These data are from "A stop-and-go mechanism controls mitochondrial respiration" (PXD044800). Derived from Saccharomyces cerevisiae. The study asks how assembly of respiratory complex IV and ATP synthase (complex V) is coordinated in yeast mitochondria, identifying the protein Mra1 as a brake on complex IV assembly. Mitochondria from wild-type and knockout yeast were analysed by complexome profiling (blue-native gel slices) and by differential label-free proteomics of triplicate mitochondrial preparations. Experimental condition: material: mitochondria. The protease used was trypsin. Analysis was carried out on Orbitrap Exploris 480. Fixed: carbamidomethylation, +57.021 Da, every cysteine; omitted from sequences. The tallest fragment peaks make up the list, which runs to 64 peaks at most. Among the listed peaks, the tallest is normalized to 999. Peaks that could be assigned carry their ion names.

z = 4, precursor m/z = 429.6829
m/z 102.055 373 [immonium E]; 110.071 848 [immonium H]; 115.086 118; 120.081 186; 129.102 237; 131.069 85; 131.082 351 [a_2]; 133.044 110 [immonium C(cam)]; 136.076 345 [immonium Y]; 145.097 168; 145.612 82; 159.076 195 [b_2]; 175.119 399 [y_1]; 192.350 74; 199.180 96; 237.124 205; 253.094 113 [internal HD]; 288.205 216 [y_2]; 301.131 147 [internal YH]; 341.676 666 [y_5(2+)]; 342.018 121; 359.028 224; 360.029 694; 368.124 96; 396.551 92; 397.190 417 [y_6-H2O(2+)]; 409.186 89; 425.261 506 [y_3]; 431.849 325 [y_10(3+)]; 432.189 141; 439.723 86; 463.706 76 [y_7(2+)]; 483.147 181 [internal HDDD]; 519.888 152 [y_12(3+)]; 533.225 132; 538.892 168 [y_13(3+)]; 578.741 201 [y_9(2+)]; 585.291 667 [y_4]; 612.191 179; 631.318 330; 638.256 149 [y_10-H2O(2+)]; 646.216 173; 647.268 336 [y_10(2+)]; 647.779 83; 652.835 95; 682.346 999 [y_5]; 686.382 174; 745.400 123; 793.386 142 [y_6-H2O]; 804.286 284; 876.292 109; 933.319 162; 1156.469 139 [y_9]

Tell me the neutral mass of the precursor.
In daltons, 1714.702, from (m/z − 1.00728) × 4.

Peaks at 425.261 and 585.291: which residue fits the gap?
They sit 160.030 apart, and that matches cysteine (C) with carbamidomethylation (residue mass 160.031).

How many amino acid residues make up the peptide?
It contains 14 residues.

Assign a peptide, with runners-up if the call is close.
1. TGTYHDDDEPCHLR [very high]

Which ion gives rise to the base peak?
At m/z 682.346: y_5, corresponding to the last 5 residues (PCHLR), charge 1+.

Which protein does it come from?
Probable electron transfer flavoprotein-ubiquinone oxidoreductase, mitochondrial (CIR2, Q08822), residues 536 to 549.

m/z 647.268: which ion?
m/z 647.268 = y_10(2+); the last 10 residues (HDDDEPCHLR), charge 2+.